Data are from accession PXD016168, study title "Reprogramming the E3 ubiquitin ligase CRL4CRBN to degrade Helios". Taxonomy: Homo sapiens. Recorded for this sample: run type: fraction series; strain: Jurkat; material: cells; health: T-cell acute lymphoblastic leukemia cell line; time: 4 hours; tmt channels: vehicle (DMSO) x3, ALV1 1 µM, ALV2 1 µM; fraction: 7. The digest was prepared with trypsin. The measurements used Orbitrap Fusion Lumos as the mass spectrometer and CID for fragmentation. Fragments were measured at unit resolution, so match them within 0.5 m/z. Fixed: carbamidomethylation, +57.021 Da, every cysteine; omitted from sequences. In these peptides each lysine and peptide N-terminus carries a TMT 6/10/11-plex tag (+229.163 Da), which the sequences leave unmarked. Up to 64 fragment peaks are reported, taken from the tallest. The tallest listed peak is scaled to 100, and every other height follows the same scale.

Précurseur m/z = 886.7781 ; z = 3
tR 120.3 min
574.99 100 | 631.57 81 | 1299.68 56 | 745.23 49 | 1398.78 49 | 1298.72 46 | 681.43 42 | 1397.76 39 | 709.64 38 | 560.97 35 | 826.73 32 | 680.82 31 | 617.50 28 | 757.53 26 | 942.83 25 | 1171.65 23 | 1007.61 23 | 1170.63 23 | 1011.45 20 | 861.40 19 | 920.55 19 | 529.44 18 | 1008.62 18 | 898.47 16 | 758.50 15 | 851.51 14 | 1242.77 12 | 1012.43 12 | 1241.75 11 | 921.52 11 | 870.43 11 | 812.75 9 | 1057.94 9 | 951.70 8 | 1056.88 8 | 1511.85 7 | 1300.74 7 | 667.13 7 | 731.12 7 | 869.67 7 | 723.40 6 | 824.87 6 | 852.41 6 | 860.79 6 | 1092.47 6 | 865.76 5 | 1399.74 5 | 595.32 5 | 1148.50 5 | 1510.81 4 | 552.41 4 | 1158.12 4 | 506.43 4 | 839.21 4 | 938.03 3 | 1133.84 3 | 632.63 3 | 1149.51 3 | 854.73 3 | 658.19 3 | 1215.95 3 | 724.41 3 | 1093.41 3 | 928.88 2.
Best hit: DSYQQCHIVGAYSYPIATLSR
How sure: 99%
Calculated mass: 2657.3111 Da
Mass error: +0.5 ppm
Intensity explained: 59%
Backbone bonds with an ion: 13 of 20
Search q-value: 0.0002
Protein match: Centrosomal protein of 41 kDa (CEP41, Q9BYV8)
Observed mass: 2657.312 Da
Order not shown by the fragments: D1-Y3, P15-S20
What each peak is:
mz,ion
757.53,y7
920.55,y8
1007.61,y9
1170.63,y10
1241.75,y11
1298.72,y12
1397.76,y13
1510.81,y14
595.32,b3
723.40,b4
851.51,b5
1011.45,b6
1148.50,b7
574.99,b7²⁺
631.57,b8²⁺
680.82,b9²⁺
709.64,b10²⁺
745.23,b11²⁺
826.73,b12²⁺
951.70,b14²⁺
1242.77,b20²⁺
724.41,b4+i
758.50,y7+i
852.41,b5+i
921.52,y8+i
1008.62,y9+i
1012.43,b6+i
1149.51,b7+i